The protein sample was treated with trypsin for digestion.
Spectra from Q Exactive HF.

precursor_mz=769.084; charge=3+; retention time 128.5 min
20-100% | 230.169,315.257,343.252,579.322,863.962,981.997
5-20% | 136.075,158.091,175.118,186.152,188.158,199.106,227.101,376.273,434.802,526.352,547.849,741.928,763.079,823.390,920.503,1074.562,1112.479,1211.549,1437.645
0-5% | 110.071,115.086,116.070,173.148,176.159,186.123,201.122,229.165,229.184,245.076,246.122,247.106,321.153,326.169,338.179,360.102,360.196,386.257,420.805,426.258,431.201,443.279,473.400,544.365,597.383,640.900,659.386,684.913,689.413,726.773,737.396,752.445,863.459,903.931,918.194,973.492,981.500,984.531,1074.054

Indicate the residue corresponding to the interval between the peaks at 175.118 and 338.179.
Subtraction gives 163.061, which matches the residue mass of tyrosine (Y) (163.063).

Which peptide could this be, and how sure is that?
[TMT6plex]-LPAK[TMT6plex]PEVSSDEDIQYR (confidence 99%)

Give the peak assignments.
mz,ion
136.075,immonium Y
158.091,y1-NH3
175.118,y1
199.106,int PE-CO
227.101,int PE
230.169,whole tag
245.076,int DE
315.257,a1
321.153,y2-NH3
326.169,int PEV
338.179,y2
343.252,b1
360.102,int DED
434.802,b4^2
526.352,int PAK[TMT6plex]
547.849,b6^2
579.322,y4
597.383,b7^2
640.900,b8^2
741.928,b10^2
752.445,int PAK[TMT6plex]PE
763.079,precursor-H2O^3
823.390,y6
863.962,b12^2
920.503,b13^2
973.492,y15-NH3^2
981.997,y15^2
984.531,b14^2
1112.479,y9
1211.549,y10
1437.645,y12

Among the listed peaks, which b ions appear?
b1, b4, b6, b7, b8, b10, b12, b13 and b14.

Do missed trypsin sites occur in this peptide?
None.

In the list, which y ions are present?
y1, y2, y4, y6, y9, y10, y12 and y15.